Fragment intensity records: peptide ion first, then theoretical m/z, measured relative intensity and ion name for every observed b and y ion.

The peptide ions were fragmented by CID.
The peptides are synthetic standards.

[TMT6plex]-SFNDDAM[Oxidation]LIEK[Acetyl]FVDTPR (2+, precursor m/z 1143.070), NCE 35
373.219;55 "y3"
464.271;5 "b2"
488.246;7 "y4"
578.314;9 "b3"
587.315;8 "y5"
693.341;87 "b4"
734.383;12 "y6"
776.382;2 "b11^2"
808.367;100 "b5"
879.405;14 "b6"
899.450;1 "b13^2"
904.489;30 "y7"
956.964;4 "b14^2"
1026.440;11 "b7"
1033.531;21 "y8"
1056.014;3 "b16^2"
1146.615;4 "y9"
1252.608;10 "b9"
1259.699;9 "y10"
1381.651;10 "b10"
1406.735;3 "y11"
1477.772;19 "y12"
1551.756;5 "b11"
1592.799;12 "y13"
1698.825;3 "b12"
1707.826;1 "y14"
1797.893;2 "b13"
1821.869;1 "y15"
1912.920;10 "b14"

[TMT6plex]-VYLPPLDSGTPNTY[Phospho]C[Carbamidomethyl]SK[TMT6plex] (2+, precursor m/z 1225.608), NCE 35
376.276;2 "y1"
463.308;2 "y2"
492.302;46 "b2"
605.386;100 "b3"
623.338;5 "y3"
668.794;2 "y9^2"
702.439;4 "b4"
866.368;3 "y4"
874.892;6 "y13^2"
912.576;6 "b6"
923.418;22 "y14^2"
967.416;5 "y5"
979.960;2 "y15^2"
1027.603;78 "b7"
1061.492;2 "y16^2"
1081.459;5 "y6"
1114.635;7 "b8"
1171.656;6 "b9"
1178.511;49 "y7"
1272.704;20 "b10"
1279.559;5 "y8"
1336.581;8 "y9"
1423.613;68 "y10"
1483.799;3 "b12"
1538.640;6 "y11"
1584.847;1 "b13"
1651.724;8 "y12"
1748.776;17 "y13"
1827.877;29 "b14"
1845.829;63 "y14"
1958.913;5 "y15"

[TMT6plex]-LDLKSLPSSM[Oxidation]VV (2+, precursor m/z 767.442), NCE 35
364.190;2 "y3"
451.222;2 "y4"
458.281;1 "b2"
482.263;17 "y9^2"
538.254;2 "y5"
538.805;1 "y10^2"
542.334;1 "b8^2"
571.365;5 "b3"
585.850;1 "b9^2"
596.318;1 "y11^2"
635.307;74 "y6"
659.368;41 "b10^2"
699.460;32 "b4"
708.902;97 "b11^2"
748.391;5 "y7"
786.492;8 "b5"
835.423;4 "y8"
899.576;100 "b6"
996.629;2 "b7"
1083.661;5 "b8"
1170.693;4 "b9"
1317.729;1 "b10"

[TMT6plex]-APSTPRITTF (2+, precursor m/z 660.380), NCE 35
267.134;3 "y2"
301.207;41 "b1"
368.182;1 "y3"
398.260;3 "b2"
420.250;15 "b6^2"
476.793;2 "b7^2"
485.292;7 "b3"
510.280;3 "y9^2"
527.316;8 "b8^2"
577.840;30 "b9^2"
586.340;85 "b4"
637.367;6 "y5"
734.420;14 "y6"
835.467;4 "y7"
839.494;1 "b6"
922.499;4 "y8"
1019.552;100 "y9"
1053.625;1 "b8"

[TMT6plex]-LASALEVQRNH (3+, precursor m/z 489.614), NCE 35
156.077;7 "y1"
270.120;2 "y2"
277.643;4 "y4^2"
327.178;17 "y5^2"
343.254;6 "b1"
391.699;8 "y6^2"
414.291;1 "b2"
426.221;11 "y3"
448.241;6 "y7^2"
501.323;4 "b3"
554.279;37 "y4"
572.361;46 "b4"
599.361;18 "b9^2"
653.348;22 "y5"
656.383;100 "b10^2"
685.445;25 "b5"
782.390;16 "y6"
814.487;29 "b6"
913.556;3 "b7"